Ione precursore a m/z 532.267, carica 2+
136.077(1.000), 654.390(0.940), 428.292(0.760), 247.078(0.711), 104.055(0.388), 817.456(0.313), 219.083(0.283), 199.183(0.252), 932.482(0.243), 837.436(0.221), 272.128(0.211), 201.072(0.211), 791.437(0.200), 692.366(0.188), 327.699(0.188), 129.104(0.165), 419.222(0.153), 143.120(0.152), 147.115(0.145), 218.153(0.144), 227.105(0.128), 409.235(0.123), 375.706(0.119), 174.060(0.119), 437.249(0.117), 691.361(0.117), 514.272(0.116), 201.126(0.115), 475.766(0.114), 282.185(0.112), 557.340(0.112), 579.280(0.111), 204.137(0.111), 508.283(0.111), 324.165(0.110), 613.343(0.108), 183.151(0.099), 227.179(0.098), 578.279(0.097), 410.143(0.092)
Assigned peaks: 147.12 [y1+ +K]; 218.15 [y2+ +A]; 428.29 [y4+ +PI]; 557.34 [y5+ +E]; 654.39 [y6+ +P]; 327.70 [y6++]; 817.46 [y7+ +Y]; 409.24 [y7++]; 932.48 [y8+ +D]; 247.08 [b2+ +MD]; 410.14 [b3+ +Y]; 129.10 [y1-H2O+]; 201.13 [y2-NH3+]; 219.08 [a2+]; 227.11 [int PE]; 282.19 [int PIA]; 508.28 [int PEPIA]; 104.06 [imm(M)]; 136.08 [imm(Y)]
Peptide: MDYPEPIAK
Estimated probability: 0.99
Modified residues: none | Molecular formula: C48H74N10O15S | Intensity explained: 67% | Backbone bonds with an ion: 7 of 8 | Neutral mass: 1062.519 Da | Order not shown by the fragments: P6-I7

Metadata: Sample details: material: bacterial cells; medium: meat simulation medium; time: exponential growth phase. The protease used was trypsin. The instrument in this experiment was Q Exactive HF-X; ions were fragmented by HCD.